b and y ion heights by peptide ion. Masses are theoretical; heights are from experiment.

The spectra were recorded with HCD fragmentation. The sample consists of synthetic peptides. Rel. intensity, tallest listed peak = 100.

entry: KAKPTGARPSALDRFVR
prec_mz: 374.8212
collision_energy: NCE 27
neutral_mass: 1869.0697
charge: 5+
(175.119, 4) (y1)
(200.139, 6) (b2)
(289.182, 11) (y4++)
(346.696, 2) (y5++)
(354.201, 2) (y9+++)
(403.238, 4) (y6++)
(421.256, 2) (y3)
(429.914, 3) (y11+++)
(438.756, 5) (y7++)
(448.921, 47) (y12+++)
(482.272, 3) (y8++)
(482.604, 26) (y13+++)
(514.955, 100) (y14+++)
(530.799, 6) (y9++)
(557.653, 1) (y15+++)

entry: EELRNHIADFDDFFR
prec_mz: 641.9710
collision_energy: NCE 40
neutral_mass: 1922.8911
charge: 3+
(175.119, 53) (y1)
(259.092, 10) (b2)
(322.187, 13) (y2)
(372.177, 3) (b3)
(390.193, 36) (b6++)
(446.735, 4) (b7++)
(469.256, 88) (y3)
(482.254, 3) (b8++)
(528.278, 18) (b4)
(539.767, 8) (b9++)
(584.283, 59) (y4)
(642.321, 47) (b5)
(699.310, 20) (y5)
(728.329, 1) (b12++)
(779.379, 100) (b6)
(833.410, 2) (y13++)
(846.378, 45) (y6)
(892.464, 2) (b7)
(961.405, 27) (y7)
(1032.442, 55) (y8)
(1078.528, 2) (b9)
(1145.526, 5) (y9)

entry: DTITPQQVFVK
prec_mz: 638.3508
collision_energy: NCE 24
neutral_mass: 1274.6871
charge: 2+
(147.113, 4) (y1)
(217.082, 11) (b2)
(246.181, 2) (y2)
(330.166, 14) (b3)
(393.250, 5) (y3)
(423.248, 26) (y7++)
(431.214, 34) (b4)
(473.771, 18) (y8++)
(492.318, 2) (y4)
(530.313, 6) (y9++)
(620.377, 2) (y5)
(748.435, 2) (y6)
(845.488, 100) (y7)
(883.452, 2) (b8)
(946.536, 56) (y8)
(1059.620, 8) (y9)
(1129.589, 2) (b10)

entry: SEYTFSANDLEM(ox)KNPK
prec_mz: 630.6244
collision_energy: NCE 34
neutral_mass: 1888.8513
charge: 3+
(147.113, 14) (y1)
(217.082, 100) (b2)
(244.166, 53) (y2)
(317.173, 1) (y5++)
(358.208, 25) (y3)
(380.145, 10) (b3)
(438.236, 3) (y7++)
(481.193, 9) (b4)
(486.303, 8) (y4)
(495.750, 5) (y8++)
(552.771, 9) (y9++)
(588.290, 18) (y10++)
(631.806, 40) (y11++)
(633.339, 12) (y5)
(705.340, 42) (y12++)
(755.864, 25) (y13++)
(762.381, 19) (y6)
(837.396, 15) (y14++)
(875.466, 14) (y7)
(990.492, 11) (y8)
(1104.535, 14) (y9)
(1175.573, 10) (y10)
(1262.604, 15) (y11)
(1409.673, 4) (y12)

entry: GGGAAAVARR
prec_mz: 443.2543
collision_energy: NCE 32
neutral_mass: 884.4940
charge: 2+
(115.050, 9) (b2)
(172.072, 55) (b3)
(175.119, 100) (y1)
(243.109, 45) (b4)
(314.146, 27) (b5)
(322.204, 18) (y6++)
(357.722, 18) (y7++)
(385.183, 18) (b6)
(386.233, 36) (y8++)
(402.257, 9) (y3)
(414.744, 27) (y9++)
(501.326, 18) (y4)
(572.363, 36) (y5)
(643.400, 27) (y6)
(711.390, 27) (b9)

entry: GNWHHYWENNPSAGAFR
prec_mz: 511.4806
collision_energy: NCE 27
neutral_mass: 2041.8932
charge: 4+
(172.072, 3) (b2)
(175.119, 5) (y1)
(197.116, 1) (y3++)
(225.627, 1) (y4++)
(261.145, 4) (y5++)
(322.187, 9) (y2)
(353.188, 23) (y7++)
(393.224, 8) (y3)
(398.170, 1) (b6++)
(446.851, 2) (b10+++)
(450.246, 71) (y4)
(491.209, 10) (b7++)
(495.210, 2) (b4)
(508.213, 2) (b12+++)
(521.283, 98) (y5)
(555.731, 12) (b8++)
(608.315, 26) (y6)
(612.752, 38) (b9++)
(632.269, 5) (b5)
(669.774, 100) (b10++)
(705.368, 6) (y7)
(761.816, 2) (b12++)
(795.332, 4) (b6)
(981.411, 4) (b7)
(1110.454, 3) (b8)

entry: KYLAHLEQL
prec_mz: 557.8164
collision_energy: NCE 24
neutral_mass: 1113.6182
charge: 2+
(132.102, 4) (y1)
(260.160, 23) (y2)
(292.166, 5) (b2)
(363.719, 2) (b6++)
(389.203, 6) (y3)
(405.250, 9) (b3)
(428.240, 13) (b7++)
(476.287, 9) (b4)
(492.269, 100) (b8++)
(502.287, 6) (y4)
(613.346, 20) (b5)
(639.346, 17) (y5)
(710.383, 16) (y6)
(726.430, 20) (b6)
(823.467, 18) (y7)
(855.472, 40) (b7)
(983.531, 6) (b8)
(986.531, 25) (y8)

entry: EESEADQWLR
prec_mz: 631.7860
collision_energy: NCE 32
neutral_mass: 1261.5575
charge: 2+
(175.119, 41) (y1)
(259.092, 24) (b2)
(288.203, 30) (y2)
(346.124, 3) (b3)
(474.282, 38) (y3)
(502.743, 1) (y8++)
(602.341, 53) (y4)
(717.368, 70) (y5)
(788.405, 100) (y6)
(917.448, 27) (y7)
(1004.480, 83) (y8)
(1133.522, 3) (y9)

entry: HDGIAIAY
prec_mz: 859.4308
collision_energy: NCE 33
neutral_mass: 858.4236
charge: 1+
(253.093, 58) (b2)
(253.118, 3) (y2)
(310.115, 40) (b3)
(423.199, 61) (b4)
(494.236, 100) (b5)
(607.320, 45) (b6)
(678.357, 21) (b7)

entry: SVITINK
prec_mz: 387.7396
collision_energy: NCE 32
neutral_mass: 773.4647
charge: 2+
(147.113, 31) (y1)
(187.108, 56) (b2)
(261.156, 100) (y2)
(374.240, 45) (y3)
(475.287, 58) (y4)
(588.372, 86) (y5)
(687.440, 3) (y6)

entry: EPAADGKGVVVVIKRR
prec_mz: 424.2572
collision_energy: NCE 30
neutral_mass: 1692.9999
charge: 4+
(175.119, 12) (y1)
(227.103, 1) (b2)
(286.703, 4) (y4++)
(336.237, 10) (y5++)
(385.268, 6) (y10+++)
(385.772, 20) (y6++)
(404.275, 51) (y11+++)
(435.306, 38) (y7++)
(442.617, 61) (y12+++)
(459.315, 3) (y3)
(466.296, 65) (y13+++)
(484.840, 8) (y8++)
(489.975, 100) (y14+++)
(513.351, 100) (y9++)
(522.326, 4) (y15+++)
(572.399, 3) (y4)
(577.398, 9) (y10++)
(605.909, 32) (y11++)
(663.422, 37) (y12++)
(698.941, 6) (y13++)

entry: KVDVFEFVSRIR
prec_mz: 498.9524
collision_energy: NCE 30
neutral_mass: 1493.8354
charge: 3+
(175.119, 6) (y1)
(228.171, 3) (b2)
(343.198, 2) (b3)
(389.240, 8) (y6++)
(442.266, 2) (b4)
(453.761, 1) (y7++)
(527.296, 11) (y8++)
(531.336, 1) (y4)
(576.830, 26) (y9++)
(604.327, 1) (b10++)
(634.343, 100) (y10++)
(683.878, 76) (y11++)
(718.377, 2) (b6)
(777.473, 1) (y6)

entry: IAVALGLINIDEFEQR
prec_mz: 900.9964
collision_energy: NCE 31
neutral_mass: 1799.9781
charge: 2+
(175.119, 8) (y1)
(185.128, 43) (b2)
(284.197, 64) (b3)
(303.178, 19) (y2)
(355.234, 79) (b4)
(432.220, 7) (y3)
(468.318, 19) (b5)
(525.340, 40) (b6)
(579.289, 14) (y4)
(638.424, 22) (b7)
(708.331, 26) (y5)
(723.883, 2) (y12++)
(751.508, 4) (b8)
(823.358, 34) (y6)
(865.551, 2) (b9)
(936.442, 17) (y7)
(978.635, 2) (b10)
(1050.485, 77) (y8)
(1163.569, 66) (y9)
(1276.653, 23) (y10)
(1333.675, 100) (y11)
(1446.759, 25) (y12)
(1517.796, 14) (y13)
(1616.864, 2) (y14)